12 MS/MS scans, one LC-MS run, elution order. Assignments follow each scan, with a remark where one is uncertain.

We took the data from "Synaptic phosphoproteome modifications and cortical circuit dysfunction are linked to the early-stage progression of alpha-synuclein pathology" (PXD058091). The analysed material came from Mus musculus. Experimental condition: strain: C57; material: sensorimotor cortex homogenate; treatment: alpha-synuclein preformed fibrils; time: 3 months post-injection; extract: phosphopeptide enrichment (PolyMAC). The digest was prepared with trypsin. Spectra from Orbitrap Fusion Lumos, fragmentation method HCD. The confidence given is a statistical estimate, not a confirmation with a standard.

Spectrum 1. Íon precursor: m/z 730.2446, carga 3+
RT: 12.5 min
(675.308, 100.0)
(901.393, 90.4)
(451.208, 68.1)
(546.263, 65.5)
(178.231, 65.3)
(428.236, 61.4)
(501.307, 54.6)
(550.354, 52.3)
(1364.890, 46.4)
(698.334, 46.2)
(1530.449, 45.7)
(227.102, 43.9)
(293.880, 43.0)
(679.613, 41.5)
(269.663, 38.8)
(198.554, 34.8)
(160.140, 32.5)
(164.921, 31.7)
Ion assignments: 451.208 y9 2+, 546.263 y6, 675.308 y7, 901.393 y9
Ranking:
* RES(+79.97)DES(+79.97)GES(+79.97)APEEGGEGAR (0.50)
* something else (0.50)

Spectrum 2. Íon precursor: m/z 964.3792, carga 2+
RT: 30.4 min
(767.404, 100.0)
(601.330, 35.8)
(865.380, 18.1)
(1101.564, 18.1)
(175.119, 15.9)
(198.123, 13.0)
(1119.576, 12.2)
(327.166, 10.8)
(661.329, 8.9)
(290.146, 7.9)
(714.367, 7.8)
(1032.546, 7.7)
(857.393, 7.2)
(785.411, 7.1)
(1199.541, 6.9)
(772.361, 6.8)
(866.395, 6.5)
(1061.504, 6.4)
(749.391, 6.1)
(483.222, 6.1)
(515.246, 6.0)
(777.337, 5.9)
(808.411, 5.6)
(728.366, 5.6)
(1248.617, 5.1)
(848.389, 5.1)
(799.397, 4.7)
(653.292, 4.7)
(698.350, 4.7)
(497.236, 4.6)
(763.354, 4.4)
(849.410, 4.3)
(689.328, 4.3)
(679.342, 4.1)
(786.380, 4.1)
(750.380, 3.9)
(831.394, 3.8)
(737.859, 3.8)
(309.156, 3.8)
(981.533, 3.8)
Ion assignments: 175.119 y1, 290.146 y2, 515.246 b5-H3PO4, 601.330 y5, 767.404 y7-H3PO4, 865.380 y7, 1061.504 y9
Ranking:
* T(+79.97)SSKESS(+79.97)PVPS(+79.97)PTLDR (0.20)
* TSS(+79.97)KESS(+79.97)PVPS(+79.97)PTLDR (0.15)
* T(+79.97)SSKES(+79.97)SPVPS(+79.97)PTLDR (0.15)
* TS(+79.97)SKESS(+79.97)PVPS(+79.97)PTLDR (0.15)
* something else (0.35)
Too few site-determining ions to place the modification firmly.

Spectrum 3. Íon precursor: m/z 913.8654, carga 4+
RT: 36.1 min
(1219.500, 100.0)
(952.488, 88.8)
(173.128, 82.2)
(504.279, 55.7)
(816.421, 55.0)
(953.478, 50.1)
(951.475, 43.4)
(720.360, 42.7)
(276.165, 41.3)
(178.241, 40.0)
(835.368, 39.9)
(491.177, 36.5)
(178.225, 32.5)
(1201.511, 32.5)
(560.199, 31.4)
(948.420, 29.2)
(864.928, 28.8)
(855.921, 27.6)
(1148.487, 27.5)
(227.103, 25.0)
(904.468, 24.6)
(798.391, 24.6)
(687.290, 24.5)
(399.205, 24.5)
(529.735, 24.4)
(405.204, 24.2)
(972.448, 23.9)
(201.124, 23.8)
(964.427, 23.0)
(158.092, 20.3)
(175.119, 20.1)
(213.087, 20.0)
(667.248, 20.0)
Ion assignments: 158.092 y1-NH3, 173.128 a2, 175.119 y1, 201.124 b2, 213.087 internal PD, 276.165 y2, 405.204 y3, 491.177 internal PDYD, 504.279 y4, 529.735 b10 2+, 720.360 y6, 835.368 y7, 964.427 y8, 1148.487 y10-H3PO4, 1219.500 y11-H3PO4
Ranking:
* TVSTQHSTESQDNDQPDYDSVAS(+79.97)DEDTDVETR via the M+1 peak (0.85)
* something else (0.15)
Molecular formula: C141H216N41O71P
Bond coverage: 9 of 31
Protein's organism: Mus musculus

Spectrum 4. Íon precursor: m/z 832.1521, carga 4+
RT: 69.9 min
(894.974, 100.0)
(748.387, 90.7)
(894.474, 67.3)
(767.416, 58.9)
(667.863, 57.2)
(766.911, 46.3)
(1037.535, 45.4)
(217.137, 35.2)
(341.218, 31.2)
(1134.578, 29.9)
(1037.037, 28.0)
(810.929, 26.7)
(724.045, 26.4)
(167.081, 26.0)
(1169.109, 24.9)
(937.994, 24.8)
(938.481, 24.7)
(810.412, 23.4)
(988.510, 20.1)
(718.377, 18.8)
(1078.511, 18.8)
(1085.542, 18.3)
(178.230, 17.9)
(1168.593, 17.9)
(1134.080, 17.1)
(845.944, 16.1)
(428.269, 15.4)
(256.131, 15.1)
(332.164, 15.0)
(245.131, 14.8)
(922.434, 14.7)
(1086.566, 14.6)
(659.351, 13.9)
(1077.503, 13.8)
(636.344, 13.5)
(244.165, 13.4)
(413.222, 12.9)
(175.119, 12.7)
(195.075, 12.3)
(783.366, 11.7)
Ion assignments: 175.119 y1, 217.137 a2, 245.131 b2, 332.164 b3, 413.222 y11 3+, 428.269 y3, 659.351 y19 3+, 667.863 y12 2+, 718.377 y13 2+, 724.045 y21 3+, 766.911 y14 2+, 767.416 y14 2+ iso1, 810.412 y15 2+, 845.944 y16 2+, 894.474 y17 2+, 894.974 y17 2+ iso1, 937.994 y18 2+, 988.510 y19 2+, 1037.037 y20 2+, 1037.535 y20 2+ iso1, 1168.593 y23-H3PO4 2+
Ranking:
* MLSVQC(+57.02)ATPS(+79.97)PPTSPASPTPPVNPLSSDRPR via the M+1 peak (0.85)
* MLSVQC(+57.02)AT(+79.97)PSPPTSPASPTPPVNPLSSDRPR via the M+1 peak (0.15)
Too few site-determining ions to place the modification firmly.
Molecular formula: C138H227N40O49PS2
Bond coverage: 15 of 30
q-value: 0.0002
Protein's organism: Mus musculus

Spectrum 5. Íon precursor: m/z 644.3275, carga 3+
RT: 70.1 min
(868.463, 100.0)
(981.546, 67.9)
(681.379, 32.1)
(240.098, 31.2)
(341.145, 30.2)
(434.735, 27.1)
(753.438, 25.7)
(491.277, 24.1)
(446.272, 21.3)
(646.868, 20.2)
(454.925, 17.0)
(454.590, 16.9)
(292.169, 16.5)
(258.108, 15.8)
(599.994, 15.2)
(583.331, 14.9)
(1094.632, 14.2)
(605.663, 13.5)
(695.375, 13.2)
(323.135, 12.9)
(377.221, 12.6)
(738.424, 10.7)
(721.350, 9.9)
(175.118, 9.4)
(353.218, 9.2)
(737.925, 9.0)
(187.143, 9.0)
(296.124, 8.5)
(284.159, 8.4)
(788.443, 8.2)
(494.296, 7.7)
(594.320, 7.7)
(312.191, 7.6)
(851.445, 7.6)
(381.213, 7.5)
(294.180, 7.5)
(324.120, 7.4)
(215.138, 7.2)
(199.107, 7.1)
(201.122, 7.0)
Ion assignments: 175.118 y1, 187.143 internal TL-CO, 201.122 internal LS, 215.138 internal TL, 240.098 b2-H2O, 258.108 b2, 292.169 y5 2+, 341.145 b3-H2O, 377.221 y7 2+, 434.735 y8 2+, 446.272 y4, 491.277 y9 2+, 583.331 y5, 681.379 y13-H3PO4 2+, 737.925 y14-H3PO4 2+, 738.424 y14-H3PO4 2+ iso1, 753.438 y7, 788.443 y15-H3PO4 2+, 851.445 y8-NH3, 868.463 y8, 981.546 y9, 1094.632 y10
Ranking:
* EQTLSPT(+79.97)IIN(+0.98)GLHSIAR (0.75)
* something else (0.25)

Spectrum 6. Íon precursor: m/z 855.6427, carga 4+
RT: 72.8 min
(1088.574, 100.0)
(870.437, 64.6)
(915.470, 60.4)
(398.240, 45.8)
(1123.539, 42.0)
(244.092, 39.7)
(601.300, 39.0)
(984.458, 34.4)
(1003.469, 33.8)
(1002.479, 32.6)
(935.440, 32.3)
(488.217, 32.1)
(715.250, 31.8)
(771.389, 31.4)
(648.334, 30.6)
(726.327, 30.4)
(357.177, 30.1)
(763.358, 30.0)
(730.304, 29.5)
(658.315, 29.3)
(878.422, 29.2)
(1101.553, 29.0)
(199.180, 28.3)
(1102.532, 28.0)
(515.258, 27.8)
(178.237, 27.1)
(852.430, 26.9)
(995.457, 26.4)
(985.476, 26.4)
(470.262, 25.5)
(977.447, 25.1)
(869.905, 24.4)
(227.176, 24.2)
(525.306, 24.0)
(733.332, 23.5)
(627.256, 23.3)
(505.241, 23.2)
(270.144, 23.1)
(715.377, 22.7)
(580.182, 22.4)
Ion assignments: 244.092 internal AN(+0.98)G, 648.334 y6, 658.315 b6, 726.327 b14-NH3 2+, 763.358 y7, 771.389 b7, 915.470 b9, 935.440 y9, 984.458 b10-H2O, 985.476 b10-NH3, 1002.479 b10, 1101.553 b11
Ranking:
* RGSDELLSGSVLS(+79.97)SPNSNMSGMVVTAN(+0.98)GNDSKK (0.55)
* something else (0.45)

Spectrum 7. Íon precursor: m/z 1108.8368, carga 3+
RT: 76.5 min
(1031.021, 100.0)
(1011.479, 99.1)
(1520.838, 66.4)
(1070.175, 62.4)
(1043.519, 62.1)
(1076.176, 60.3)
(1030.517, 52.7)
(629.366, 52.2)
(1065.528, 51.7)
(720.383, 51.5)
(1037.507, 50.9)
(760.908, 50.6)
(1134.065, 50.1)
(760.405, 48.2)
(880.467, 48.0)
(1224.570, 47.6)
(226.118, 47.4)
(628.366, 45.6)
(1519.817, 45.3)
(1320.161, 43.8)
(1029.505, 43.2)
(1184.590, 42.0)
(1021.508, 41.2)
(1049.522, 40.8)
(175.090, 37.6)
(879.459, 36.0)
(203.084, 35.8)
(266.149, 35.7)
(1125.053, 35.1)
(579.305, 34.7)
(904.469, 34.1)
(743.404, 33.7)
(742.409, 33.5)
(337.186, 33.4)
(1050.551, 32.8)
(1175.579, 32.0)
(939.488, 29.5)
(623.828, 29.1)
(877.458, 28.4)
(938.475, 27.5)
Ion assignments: 175.090 a2, 203.084 b2, 623.828 y13 2+, 760.405 y16 2+, 760.908 y16 2+ iso1, 938.475 y20-H3PO4 2+, 1030.517 y22-H3PO4 2+, 1031.021 y22-H3PO4 2+ iso1
Ranking:
* MAMGVSALTHS(+79.97)PSS(+79.97)SSISSVSSVASSVGGRPSR via the M+1 peak (0.10)
* MAMGVSALTHS(+79.97)PSSS(+79.97)SISSVSSVASSVGGRPSR via the M+1 peak (0.10)
* MAMGVSALTHS(+79.97)PSSSS(+79.97)ISSVSSVASSVGGRPSR via the M+1 peak (0.05)
* something else (0.75)
Too few site-determining ions to place the modification firmly.

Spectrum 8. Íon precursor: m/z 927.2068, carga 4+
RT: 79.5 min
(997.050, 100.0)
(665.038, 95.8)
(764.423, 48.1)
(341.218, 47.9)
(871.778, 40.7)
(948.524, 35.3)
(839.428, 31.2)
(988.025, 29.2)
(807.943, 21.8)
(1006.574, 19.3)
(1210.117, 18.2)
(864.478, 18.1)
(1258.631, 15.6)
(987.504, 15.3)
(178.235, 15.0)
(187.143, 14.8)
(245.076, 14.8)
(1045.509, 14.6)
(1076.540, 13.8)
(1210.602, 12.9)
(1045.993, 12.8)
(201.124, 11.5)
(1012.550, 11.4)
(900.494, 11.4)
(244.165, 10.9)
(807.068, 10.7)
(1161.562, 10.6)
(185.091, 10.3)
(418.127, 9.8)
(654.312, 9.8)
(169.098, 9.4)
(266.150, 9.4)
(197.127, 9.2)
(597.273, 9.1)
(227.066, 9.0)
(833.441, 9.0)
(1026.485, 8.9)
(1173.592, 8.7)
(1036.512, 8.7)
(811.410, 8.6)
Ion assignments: 169.098 internal PA, 185.091 internal SP, 197.127 internal PV, 201.124 internal LS, 227.066 b2-H2O, 245.076 b2, 266.150 internal PPA, 665.038 y21 3+, 764.423 y16 2+, 807.943 y17 2+, 864.478 y18 2+, 948.524 y20 2+, 997.050 y21 2+
Ranking:
* Q(+0.98)DALWIS(+79.97)TSSAGTGGAEPPALSPAPASPARPVSPAPGR (0.20)
* QDALWIS(+79.97)TSSAGTGGAEPPALSPAPASPARPVSPAPGR via the M+1 peak (0.10)
* QDALWISTS(+79.97)SAGTGGAEPPALSPAPASPARPVSPAPGR via the M+1 peak (0.10)
* QDALWISTSS(+79.97)AGTGGAEPPALSPAPASPARPVSPAPGR via the M+1 peak (0.10)
* something else (0.50)

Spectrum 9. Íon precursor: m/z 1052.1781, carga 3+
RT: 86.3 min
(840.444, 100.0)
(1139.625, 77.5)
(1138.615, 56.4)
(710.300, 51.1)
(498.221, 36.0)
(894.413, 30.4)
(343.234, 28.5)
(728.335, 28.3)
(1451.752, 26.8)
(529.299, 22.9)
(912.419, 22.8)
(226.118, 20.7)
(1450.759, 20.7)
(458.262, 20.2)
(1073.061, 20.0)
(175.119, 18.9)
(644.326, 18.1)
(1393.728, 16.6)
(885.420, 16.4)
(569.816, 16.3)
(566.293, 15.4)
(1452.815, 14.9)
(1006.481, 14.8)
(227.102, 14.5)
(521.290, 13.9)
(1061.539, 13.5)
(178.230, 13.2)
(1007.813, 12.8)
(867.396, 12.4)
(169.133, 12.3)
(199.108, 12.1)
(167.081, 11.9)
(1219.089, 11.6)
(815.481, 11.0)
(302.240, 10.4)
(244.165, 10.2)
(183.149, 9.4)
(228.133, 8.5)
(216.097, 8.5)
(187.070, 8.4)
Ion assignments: 175.119 y1, 216.097 b3, 521.290 y8 2+, 569.816 y9 2+, 728.335 b8-H2O, 815.481 y6, 912.419 b10-H3PO4, 1138.615 y9, 1139.625 y9 iso1, 1393.728 y12, 1450.759 y13, 1451.752 y13 iso1
Ranking:
* AGSRTGSEPS(+79.97)PPQGGGSLGPSAPPEEIWVLR via the M+1 peak (0.35)
* AGSRTGS(+79.97)EPSPPQGGGSLGPSAPPEEIWVLR via the M+1 peak (0.35)
* AGSRT(+79.97)GSEPSPPQGGGSLGPSAPPEEIWVLR via the M+1 peak (0.15)
* AGS(+79.97)RTGSEPSPPQGGGSLGPSAPPEEIWVLR via the M+1 peak (0.05)
* something else (0.10)
Too few site-determining ions to place the modification firmly.
Protein's organism: Mus musculus

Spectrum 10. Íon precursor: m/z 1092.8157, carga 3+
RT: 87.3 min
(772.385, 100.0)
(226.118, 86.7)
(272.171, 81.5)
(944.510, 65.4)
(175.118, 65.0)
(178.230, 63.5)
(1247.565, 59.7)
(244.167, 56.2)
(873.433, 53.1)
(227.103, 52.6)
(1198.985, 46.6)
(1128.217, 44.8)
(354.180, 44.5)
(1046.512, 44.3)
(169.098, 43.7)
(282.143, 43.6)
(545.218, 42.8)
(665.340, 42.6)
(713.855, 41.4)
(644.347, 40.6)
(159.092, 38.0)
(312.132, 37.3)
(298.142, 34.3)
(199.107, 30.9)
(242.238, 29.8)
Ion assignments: 159.092 imm(W), 175.118 y1, 272.171 y2, 644.347 y6, 772.385 y8, 873.433 y9, 1247.565 y13
Ranking:
* S(+79.97)GAWFFGSGPQQPSQDGTLSDTATGAGSEVPR via the M+1 peak (0.25)
* SGAWFFGS(+79.97)GPQQPSQDGTLSDTATGAGSEVPR via the M+1 peak (0.15)
* SGAWFFGSGPQQPS(+79.97)QDGTLSDTATGAGSEVPR via the M+1 peak (0.10)
* SGAWFFGSGPQQPSQDGT(+79.97)LSDTATGAGSEVPR via the M+1 peak (0.05)
* something else (0.45)
Too few site-determining ions to place the modification firmly.

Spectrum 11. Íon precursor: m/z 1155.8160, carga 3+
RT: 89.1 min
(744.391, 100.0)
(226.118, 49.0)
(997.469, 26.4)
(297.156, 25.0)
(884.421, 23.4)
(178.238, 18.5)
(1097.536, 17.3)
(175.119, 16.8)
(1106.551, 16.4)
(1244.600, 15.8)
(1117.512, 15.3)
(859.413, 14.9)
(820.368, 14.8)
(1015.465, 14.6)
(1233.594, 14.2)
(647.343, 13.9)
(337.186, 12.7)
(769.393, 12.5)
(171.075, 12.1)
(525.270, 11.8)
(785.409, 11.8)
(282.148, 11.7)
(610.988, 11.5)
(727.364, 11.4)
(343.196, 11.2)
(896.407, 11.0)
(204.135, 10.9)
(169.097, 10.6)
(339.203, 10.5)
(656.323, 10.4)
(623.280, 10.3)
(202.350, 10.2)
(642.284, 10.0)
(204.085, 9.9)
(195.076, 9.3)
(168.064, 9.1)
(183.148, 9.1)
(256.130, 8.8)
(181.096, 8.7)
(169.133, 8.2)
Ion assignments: 175.119 y1, 297.156 internal PQA, 339.203 internal PLQ, 525.270 internal PLQGE, 647.343 y5, 727.364 y6-NH3, 744.391 y6, 769.393 b7, 859.413 y7, 884.421 b8, 1015.465 y9-H3PO4, 1097.536 b10, 1244.600 b11
Ranking:
* MPLQGELDVNFNPQAAGGETS(+79.97)DS(+79.97)SDPEETLR via the M+1 peak (0.25)
* MPLQGELDVNFNPQAAGGET(+79.97)SDS(+79.97)SDPEETLR via the M+1 peak (0.25)
* MPLQGELDVNFNPQAAGGETS(+79.97)DSS(+79.97)DPEETLR via the M+1 peak (0.20)
* MPLQGELDVNFNPQAAGGET(+79.97)SDSS(+79.97)DPEETLR via the M+1 peak (0.15)
* something else (0.15)
Too few site-determining ions to place the modification firmly.
Protein's organism: Mus musculus

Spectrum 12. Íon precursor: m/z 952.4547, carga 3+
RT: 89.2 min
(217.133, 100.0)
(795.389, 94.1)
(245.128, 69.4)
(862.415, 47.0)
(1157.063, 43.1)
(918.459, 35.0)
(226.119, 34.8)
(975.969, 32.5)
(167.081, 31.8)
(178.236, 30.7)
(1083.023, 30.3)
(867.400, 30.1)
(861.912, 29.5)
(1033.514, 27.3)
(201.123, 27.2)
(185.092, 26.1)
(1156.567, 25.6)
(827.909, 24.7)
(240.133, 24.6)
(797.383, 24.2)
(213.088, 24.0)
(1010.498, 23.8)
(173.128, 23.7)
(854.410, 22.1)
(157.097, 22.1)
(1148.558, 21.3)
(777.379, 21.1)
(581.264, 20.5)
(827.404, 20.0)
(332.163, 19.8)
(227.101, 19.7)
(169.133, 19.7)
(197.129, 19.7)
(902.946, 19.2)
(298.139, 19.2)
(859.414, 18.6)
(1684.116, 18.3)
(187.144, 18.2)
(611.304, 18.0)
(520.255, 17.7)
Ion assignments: 173.128 a2, 201.123 b2, 332.163 internal SPF, 611.304 y5, 777.379 y7-H2O, 795.389 y7, 827.404 y15 2+, 827.909 y15 2+ iso1, 861.912 y16-H3PO4 2+, 862.415 y16-H3PO4 2+ iso1, 918.459 y17-H3PO4 2+, 975.969 y18-H3PO4 2+, 1083.023 y20-H3PO4 2+, 1156.567 y21-H3PO4 2+, 1157.063 y21-H3PO4 2+ iso1
Ranking:
* LSPFFTLDLS(+79.97)PTDDKSSKPSSFTEK via the M+1 peak (0.80)
* LSPFFTLDLSPTDDKSS(+79.97)KPSSFTEK via the M+1 peak (0.05)
* something else (0.15)
Too few site-determining ions to place the modification firmly.
Protein's organism: Mus musculus